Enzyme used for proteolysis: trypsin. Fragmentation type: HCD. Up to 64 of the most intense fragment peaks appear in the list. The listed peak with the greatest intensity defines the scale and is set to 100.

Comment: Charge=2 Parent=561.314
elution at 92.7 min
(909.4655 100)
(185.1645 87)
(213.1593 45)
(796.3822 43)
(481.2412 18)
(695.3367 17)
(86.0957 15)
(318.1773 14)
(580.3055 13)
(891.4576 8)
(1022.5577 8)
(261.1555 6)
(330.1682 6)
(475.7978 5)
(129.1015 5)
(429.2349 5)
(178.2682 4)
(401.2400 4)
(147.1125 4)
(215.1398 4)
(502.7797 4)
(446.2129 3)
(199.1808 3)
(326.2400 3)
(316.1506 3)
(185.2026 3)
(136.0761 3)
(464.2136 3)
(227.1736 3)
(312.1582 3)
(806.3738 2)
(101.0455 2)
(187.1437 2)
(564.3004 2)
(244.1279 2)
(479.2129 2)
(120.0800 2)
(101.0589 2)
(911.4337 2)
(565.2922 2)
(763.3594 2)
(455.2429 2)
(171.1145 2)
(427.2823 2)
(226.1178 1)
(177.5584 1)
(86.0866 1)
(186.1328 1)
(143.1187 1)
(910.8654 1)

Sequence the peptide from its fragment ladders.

The precursor ion at m/z 561.314 carries charge 2+, so its neutral mass is 1120.613 Da.

y series, reading in from the C-terminus, initial value water plus a proton (19.018):
y1 147.1125: +128.0947 = K
y2 261.1555: +114.0430 = N
y3 318.1773: +57.0218 = G
y4 481.2412: +163.0639 = Y
y5 580.3055: +99.0643 = V
y6 695.3367: +115.0312 = D
y7 796.3822: +101.0455 = T
y8 909.4655: +113.0833 = L/I
y9 1022.5577: +113.0922 = L/I
MH+ exceeds the last y ion by 99.06, corresponding to V

The b-ion series, read from the N-terminus, with a start of 1.007 (one proton):
b2 213.1593: +212.1520 = a gap (could be L/I + V, in either order)
b3 326.2400: +113.0807 = L/I

The match is VILTDVYGNK (calculated mass 1120.613 Da). The mass differences alone cannot distinguish L from I.

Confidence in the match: 99%
Fragment ions:
86.0957  imm L/I
129.1015  y1-H2O
136.0761  imm Y
147.1125  y1
185.1645  a2
187.1437  LT-CO internal
199.1808  IL-CO internal
213.1593  b2
215.1398  LT internal
227.1736  IL internal
244.1279  y2-NH3
261.1555  y2
316.1506  TDV internal
318.1773  y3
326.2400  b3
330.1682  LTD internal
429.2349  LTDV internal
455.2429  y8^2+
464.2136  y4-NH3
479.2129  TDVY internal
481.2412  y4
502.7797  y9-H2O^2+
580.3055  y5
695.3367  y6
796.3822  y7
891.4576  y8-H2O
909.4655  y8
1022.5577  y9